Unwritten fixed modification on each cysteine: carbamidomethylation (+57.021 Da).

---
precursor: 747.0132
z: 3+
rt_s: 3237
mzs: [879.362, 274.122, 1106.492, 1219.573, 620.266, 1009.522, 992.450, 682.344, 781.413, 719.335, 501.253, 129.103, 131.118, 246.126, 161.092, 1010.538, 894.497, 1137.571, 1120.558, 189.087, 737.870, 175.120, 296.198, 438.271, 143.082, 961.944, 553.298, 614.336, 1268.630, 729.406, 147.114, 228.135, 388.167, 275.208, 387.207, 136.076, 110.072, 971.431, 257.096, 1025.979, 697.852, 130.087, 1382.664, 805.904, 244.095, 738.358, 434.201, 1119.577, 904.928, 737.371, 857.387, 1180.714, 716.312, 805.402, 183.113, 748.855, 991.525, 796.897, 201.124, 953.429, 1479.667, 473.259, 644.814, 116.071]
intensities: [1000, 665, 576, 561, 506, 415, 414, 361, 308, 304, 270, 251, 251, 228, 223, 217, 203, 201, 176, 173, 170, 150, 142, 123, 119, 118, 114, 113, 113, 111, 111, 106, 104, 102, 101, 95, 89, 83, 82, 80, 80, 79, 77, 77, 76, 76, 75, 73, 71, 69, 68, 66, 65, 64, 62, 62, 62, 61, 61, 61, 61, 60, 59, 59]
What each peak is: no ion series assigned
Interpretation: none found

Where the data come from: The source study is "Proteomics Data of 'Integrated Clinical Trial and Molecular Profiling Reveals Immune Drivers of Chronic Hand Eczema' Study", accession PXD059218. Species of origin: Homo sapiens. Sample conditions: material: skin. Digested with trypsin. MS2 spectra: HCD, acquired on Orbitrap Exploris 480.